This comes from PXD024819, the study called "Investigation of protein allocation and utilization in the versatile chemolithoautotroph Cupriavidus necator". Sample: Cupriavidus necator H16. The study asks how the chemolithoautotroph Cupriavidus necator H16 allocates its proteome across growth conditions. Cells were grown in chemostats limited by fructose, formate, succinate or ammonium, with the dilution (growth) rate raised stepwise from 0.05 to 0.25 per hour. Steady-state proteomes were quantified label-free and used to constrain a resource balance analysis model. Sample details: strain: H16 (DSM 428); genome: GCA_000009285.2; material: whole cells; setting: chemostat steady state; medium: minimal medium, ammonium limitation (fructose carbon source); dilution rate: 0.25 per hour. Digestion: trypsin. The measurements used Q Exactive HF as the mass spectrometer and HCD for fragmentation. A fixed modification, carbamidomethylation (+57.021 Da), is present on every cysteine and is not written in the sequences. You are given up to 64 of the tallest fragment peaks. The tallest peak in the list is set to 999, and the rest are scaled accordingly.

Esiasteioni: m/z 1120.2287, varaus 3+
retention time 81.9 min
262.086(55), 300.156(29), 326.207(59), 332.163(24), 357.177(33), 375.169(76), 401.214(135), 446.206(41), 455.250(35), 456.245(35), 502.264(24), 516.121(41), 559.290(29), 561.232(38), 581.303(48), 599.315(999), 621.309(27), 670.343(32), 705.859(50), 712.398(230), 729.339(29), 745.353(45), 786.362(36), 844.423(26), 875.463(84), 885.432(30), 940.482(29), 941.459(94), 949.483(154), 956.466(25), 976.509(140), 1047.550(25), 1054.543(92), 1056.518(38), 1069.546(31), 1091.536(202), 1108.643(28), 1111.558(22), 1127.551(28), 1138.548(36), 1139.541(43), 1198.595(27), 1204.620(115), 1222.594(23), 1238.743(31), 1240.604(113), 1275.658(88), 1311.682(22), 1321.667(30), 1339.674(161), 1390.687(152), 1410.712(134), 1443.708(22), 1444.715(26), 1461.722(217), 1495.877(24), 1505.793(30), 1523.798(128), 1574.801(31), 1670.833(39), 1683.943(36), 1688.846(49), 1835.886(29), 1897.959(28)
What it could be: unknown
Neutral mass: 3357.664 Da